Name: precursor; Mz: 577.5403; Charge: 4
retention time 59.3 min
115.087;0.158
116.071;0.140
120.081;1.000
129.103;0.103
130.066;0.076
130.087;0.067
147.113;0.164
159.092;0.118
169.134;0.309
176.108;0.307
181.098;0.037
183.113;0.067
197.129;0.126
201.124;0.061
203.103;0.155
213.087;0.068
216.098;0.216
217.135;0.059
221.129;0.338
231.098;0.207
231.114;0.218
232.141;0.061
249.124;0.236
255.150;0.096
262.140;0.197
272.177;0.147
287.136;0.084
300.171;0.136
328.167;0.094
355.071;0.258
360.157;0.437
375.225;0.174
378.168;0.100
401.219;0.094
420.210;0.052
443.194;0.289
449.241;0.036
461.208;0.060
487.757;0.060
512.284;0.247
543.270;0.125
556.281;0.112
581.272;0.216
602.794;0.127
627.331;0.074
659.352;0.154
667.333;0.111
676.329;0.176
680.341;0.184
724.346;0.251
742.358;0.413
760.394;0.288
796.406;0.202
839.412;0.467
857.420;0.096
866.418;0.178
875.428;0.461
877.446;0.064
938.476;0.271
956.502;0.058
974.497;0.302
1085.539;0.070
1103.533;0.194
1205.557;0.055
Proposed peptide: WLTPFDPVFTEVDTFHLDK
Assignment confidence: 99%
Modified residues: none; Calculated monoisotopic mass: 2306.1259 Da; Error: +2.7 ppm; Explained intensity: 71%; Cleavages seen: 14 of 18; Protein: Protein Z-dependent protease inhibitor (SERPINA10, Q9UK55)
Fragment annotation:
120.081 → immonium F
129.103 → y1-H2O
130.087 → y1-NH3
147.113 → y1
159.092 → immonium W
169.134 → PV-CO internal
197.129 → PV internal
203.103 → TE-CO internal
213.087 → DP internal
221.129 → FT-CO internal
231.098 → TE internal
231.114 → FT-H2O internal
249.124 → FT internal
262.140 → y2
272.177 → a2
300.171 → b2
360.157 → PFD internal
375.225 → y3
378.168 → FTE internal
401.219 → b3
487.757 → y8^2
512.284 → y4
543.270 → y9-H2O^2
556.281 → PFDPV internal
602.794 → y10^2
627.331 → b5-H2O
659.352 → y5
667.333 → y11-H2O^2
676.329 → y11^2
742.358 → b6-H2O
760.394 → y6
839.412 → b7-H2O
857.420 → b7
875.428 → y7
938.476 → b8-H2O
974.497 → y8
1085.539 → b9-H2O
1103.533 → y9

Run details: Sample species: Homo sapiens. enzyme=trypsin. Fragmented by HCD.